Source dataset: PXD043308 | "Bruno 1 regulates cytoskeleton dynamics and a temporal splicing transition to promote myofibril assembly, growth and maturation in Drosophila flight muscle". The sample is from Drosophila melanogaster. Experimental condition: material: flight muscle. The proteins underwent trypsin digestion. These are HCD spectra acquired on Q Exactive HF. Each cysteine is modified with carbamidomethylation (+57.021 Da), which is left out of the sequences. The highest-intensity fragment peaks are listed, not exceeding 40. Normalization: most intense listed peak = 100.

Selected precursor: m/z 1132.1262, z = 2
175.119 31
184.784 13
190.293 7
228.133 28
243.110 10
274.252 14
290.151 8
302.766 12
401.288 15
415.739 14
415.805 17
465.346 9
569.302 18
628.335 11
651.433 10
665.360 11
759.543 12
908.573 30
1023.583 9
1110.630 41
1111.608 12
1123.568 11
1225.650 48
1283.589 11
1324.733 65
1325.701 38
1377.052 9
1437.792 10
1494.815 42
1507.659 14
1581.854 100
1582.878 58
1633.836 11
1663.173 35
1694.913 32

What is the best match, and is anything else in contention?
{"LNVNQLSGIVDSDSGLHIILR": "99%"}

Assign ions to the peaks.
[(1581.854, "y15"), (1324.733, "y12"), (1225.650, "y11"), (1494.815, "y14"), (1110.630, "y10"), (1694.913, "y16"), (175.119, "y1"), (908.573, "y8"), (228.133, "b2"), (569.302, "b5"), (401.288, "y3"), (665.360, "b6-NH3"), (651.433, "y5"), (243.110, "NQ internal"), (1437.792, "y13"), (1023.583, "y9")]